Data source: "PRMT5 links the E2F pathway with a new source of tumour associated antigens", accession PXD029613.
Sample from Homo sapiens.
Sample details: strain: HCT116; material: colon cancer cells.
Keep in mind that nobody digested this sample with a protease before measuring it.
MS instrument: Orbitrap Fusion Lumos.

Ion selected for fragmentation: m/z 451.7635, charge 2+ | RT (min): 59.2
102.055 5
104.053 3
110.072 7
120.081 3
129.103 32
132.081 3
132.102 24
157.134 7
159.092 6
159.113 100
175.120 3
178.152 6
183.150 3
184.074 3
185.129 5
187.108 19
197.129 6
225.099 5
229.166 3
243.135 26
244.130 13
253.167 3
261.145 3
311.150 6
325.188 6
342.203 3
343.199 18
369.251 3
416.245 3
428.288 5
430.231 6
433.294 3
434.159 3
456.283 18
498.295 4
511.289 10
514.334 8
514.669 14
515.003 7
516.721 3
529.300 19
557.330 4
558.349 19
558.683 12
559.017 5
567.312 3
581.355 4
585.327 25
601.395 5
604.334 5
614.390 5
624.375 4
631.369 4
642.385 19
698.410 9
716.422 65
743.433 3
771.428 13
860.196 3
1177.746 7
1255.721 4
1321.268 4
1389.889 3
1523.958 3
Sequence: SVDKVLEL [98%]
Theoretical neutral mass: 901.5120 Da
Error: +0.4 ppm
Matched intensity: 59%
Protein: Heterogeneous nuclear ribonucleoprotein D-like (HNRNPDL, O14979)
Protein positions: 201-208
Organism: Homo sapiens
Observed mass: 901.512 Da
Peak assignments:
a2: 159.113
y6: 716.422
y2-H2O: 243.135
y1: 132.102
b2: 187.108
b5: 529.300
b6: 642.385
internal VDK: 343.199
internal DKVL: 456.283
internal DK: 244.130
b7: 771.428
b5-H2O: 511.289
y6-H2O: 698.410
b4: 430.231
E immonium: 102.055
y5: 601.395
a6: 614.390
b6-H2O: 624.375
y2: 261.145
internal VLE: 342.203
a7: 743.433